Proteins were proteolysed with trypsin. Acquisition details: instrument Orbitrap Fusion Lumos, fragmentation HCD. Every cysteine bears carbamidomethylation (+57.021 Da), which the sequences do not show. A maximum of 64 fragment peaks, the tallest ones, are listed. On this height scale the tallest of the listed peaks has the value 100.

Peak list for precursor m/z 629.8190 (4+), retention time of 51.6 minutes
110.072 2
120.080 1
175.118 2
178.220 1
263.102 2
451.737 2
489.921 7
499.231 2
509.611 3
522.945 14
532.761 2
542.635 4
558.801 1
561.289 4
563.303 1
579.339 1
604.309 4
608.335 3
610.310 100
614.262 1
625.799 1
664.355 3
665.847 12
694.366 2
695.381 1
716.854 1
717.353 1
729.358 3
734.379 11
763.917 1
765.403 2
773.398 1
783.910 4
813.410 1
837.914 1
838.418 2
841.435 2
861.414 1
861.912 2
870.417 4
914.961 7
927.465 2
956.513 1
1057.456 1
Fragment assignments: immonium H 110.07; b2-NH3 2+ 120.08; y5 563.30; y6 664.36; y14 2+ 716.85; y14 2+ isotope 717.35; b7 729.36; y15 2+ 773.40; y16 2+ 837.91; y16 2+ isotope 838.42; b17-H2O 2+ 861.41; b17-NH3 2+ 861.91; b17 2+ 870.42
Suggested sequence: VREEGTGLELTGHGSSEITN[Deamidated]TLSK
Reliability: 0.85
Alternative assignments: -
PTMs: deamidation on N20; Share of listed intensity explained: 11%; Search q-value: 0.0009